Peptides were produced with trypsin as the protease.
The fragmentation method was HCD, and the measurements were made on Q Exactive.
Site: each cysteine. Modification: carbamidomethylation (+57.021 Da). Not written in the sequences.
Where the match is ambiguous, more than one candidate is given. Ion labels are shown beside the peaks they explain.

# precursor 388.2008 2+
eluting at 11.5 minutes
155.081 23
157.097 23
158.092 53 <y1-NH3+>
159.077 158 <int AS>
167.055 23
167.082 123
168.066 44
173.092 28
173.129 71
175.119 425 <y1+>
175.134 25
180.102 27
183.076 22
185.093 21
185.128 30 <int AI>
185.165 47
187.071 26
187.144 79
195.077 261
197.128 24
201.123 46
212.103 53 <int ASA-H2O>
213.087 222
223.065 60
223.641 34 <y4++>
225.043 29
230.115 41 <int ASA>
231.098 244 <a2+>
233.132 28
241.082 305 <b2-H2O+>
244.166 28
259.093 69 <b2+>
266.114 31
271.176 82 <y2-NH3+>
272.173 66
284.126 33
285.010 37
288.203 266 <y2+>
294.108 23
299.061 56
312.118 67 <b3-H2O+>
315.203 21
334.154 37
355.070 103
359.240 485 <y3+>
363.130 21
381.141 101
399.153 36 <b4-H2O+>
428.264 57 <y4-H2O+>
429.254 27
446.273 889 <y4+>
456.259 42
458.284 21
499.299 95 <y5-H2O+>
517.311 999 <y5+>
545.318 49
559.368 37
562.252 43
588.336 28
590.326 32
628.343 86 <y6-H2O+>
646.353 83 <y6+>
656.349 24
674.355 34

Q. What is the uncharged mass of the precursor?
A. Mass (neutral) 774.387 Da, computed as (m/z − 1.00728) × 2.

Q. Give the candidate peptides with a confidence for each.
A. EEASAIR
Certainty: 99%
Other candidates: none in contention